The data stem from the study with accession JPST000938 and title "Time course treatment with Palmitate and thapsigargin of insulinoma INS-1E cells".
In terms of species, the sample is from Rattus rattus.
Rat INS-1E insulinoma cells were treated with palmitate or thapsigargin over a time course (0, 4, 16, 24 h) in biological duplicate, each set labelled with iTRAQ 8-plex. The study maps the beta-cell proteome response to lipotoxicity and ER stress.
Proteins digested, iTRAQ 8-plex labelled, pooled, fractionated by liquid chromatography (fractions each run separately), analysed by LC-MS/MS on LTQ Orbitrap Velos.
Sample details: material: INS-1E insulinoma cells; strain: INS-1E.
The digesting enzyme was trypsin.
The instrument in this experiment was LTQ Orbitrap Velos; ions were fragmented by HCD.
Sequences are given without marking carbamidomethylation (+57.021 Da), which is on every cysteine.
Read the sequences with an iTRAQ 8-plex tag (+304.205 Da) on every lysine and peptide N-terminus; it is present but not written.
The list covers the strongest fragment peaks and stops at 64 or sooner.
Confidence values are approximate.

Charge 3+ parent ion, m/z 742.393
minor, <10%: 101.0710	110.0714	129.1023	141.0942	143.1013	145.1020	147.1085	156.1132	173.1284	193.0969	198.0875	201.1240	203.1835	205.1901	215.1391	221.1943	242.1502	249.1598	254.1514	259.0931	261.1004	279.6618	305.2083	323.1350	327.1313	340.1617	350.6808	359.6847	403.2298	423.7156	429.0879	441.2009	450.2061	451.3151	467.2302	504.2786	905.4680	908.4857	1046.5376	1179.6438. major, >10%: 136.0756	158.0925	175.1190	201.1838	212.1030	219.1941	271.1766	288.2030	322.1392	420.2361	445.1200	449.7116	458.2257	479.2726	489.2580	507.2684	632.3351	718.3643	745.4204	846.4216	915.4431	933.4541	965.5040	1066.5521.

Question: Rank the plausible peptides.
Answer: DSPNQSLLTGYIQTDLR
Posterior probability: 99%
Other contenders: n/a

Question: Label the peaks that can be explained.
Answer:
ion	m/z
y1	175.1190
y2	288.2030
y3	403.2298
y4	504.2786
y5	632.3351
y6	745.4204
y7	908.4857
y8	965.5040
y9	1066.5521
y10	1179.6438
b1	420.2361
b2	507.2684
b4	718.3643
b5	846.4216
b6	933.4541
b7	1046.5376
y1-NH3	158.0925
y2-NH3	271.1766
b2-H2O	489.2580
b6-H2O	915.4431
a2	479.2726
a6	905.4680
internal SL-CO	173.1284
internal SL	201.1240
internal PN	212.1030
internal LT	215.1391
internal IQ	242.1502
internal TGY	322.1392
internal PNQ	340.1617
internal IQTD	458.2257
immonium Q	101.0710
immonium Y	136.0756
intact tag	305.2083